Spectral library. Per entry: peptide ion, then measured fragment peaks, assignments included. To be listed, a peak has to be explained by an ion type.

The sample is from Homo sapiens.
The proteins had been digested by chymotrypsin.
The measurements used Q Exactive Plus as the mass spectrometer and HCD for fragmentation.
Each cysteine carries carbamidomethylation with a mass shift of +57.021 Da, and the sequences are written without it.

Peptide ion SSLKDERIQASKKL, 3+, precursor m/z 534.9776
102.0550 (int. 13) [imm(E)]
132.1019 (int. 28) [y1+]
147.0760 (int. 35) [a2+]
175.0710 (int. 33) [b2+]
242.1850 (int. 23) [y2-H2O+]
243.1687 (int. 13) [y2-NH3+]
260.1965 (int. 56) [y2+]
270.1440 (int. 27) [b3-H2O+]
439.2636 (int. 20) [y11+++]
476.9545 (int. 27) [y12+++]
505.9658 (int. 34) [y13+++]
520.2811 (int. 11) [b9-H2O++]
528.9735 (int. 60) [p-H2O+++]
529.3024 (int. 100) [p-NH3+++]
531.2760 (int. 58) [b5+]
536.8264 (int. 76) [y9++]
585.3306 (int. 20) [y10-H2O++]
594.3398 (int. 73) [y10++]
608.3190 (int. 14) [b11++]
649.3810 (int. 26) [y11-H2O++]
658.3882 (int. 77) [y11++]
672.3671 (int. 67) [b12++]
714.9301 (int. 34) [y12++]
ID confidence: 0.99

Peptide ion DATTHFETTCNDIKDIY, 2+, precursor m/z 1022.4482
110.0714 (int. 12) [imm(H)]
136.0757 (int. 7) [imm(Y)]
182.0818 (int. 4) [y1+]
187.0715 (int. 4) [b2+]
201.1228 (int. 8) [internal DI-CO]
229.1180 (int. 5) [internal DI]
242.1852 (int. 5) [internal IK]
244.1289 (int. 7) [internal KD]
288.1175 (int. 4) [b3+]
357.2133 (int. 16) [internal DIK]
371.1561 (int. 8) [b4-H2O+]
390.1066 (int. 7) [internal CND]
470.2977 (int. 6) [internal IKDI]
498.2301 (int. 10) [a5+]
508.2155 (int. 10) [b5-H2O+]
526.2249 (int. 19) [b5+]
538.2863 (int. 32) [y4+]
645.2993 (int. 7) [a6+]
651.3712 (int. 9) [y5+]
673.2943 (int. 20) [b6+]
697.2678 (int. 9) [b12++]
802.3347 (int. 21) [b7+]
817.8595 (int. 7) [b14++]
866.3667 (int. 15) [b15-H2O++]
875.3707 (int. 100) [b15++]
885.3712 (int. 5) [b8-H2O+]
903.3820 (int. 11) [b8+]
922.9052 (int. 4) [b16-H2O++]
931.9116 (int. 23) [b16++]
986.4188 (int. 7) [b9-H2O+]
1004.4276 (int. 8) [b9+]
1013.4360 (int. 4) [p-H2O++]
1013.9443 (int. 6) [p-NH3++]
1242.5518 (int. 5) [y10+]
1278.4984 (int. 8) [b11+]
1371.6129 (int. 6) [y11+]
1376.5122 (int. 4) [b12-NH3+]
1393.5299 (int. 39) [b12+]
1506.6157 (int. 30) [b13+]
1518.6772 (int. 8) [y12+]
ID confidence: 0.99

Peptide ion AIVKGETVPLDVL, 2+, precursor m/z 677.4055
102.0554 (int. 2) [imm(E)]
132.1021 (int. 5) [y1+]
157.1336 (int. 8) [a2+]
185.1287 (int. 8) [b2+]
231.1704 (int. 11) [y2+]
284.1962 (int. 3) [b3+]
288.1188 (int. 1) [internal GET]
315.1665 (int. 2) [internal KGE]
326.1709 (int. 100) [internal PLD]
328.1848 (int. 2) [y3-H2O+]
346.1974 (int. 1) [y3+]
387.1872 (int. 4) [internal GETV]
412.2908 (int. 1) [b4+]
425.2391 (int. 18) [internal VPLD]
448.2671 (int. 3) [b9++]
469.3180 (int. 2) [b5+]
538.3225 (int. 3) [y5-H2O+]
556.3340 (int. 19) [y5+]
598.3566 (int. 7) [b6+]
681.3959 (int. 4) [b7-H2O+]
699.4048 (int. 7) [b7+]
770.4775 (int. 4) [a8+]
780.4626 (int. 18) [b8-H2O+]
798.4722 (int. 59) [b8+]
1008.6125 (int. 3) [b10+]
1105.6260 (int. 2) [b11-H2O+]
1123.6348 (int. 22) [b11+]
ID confidence: 0.99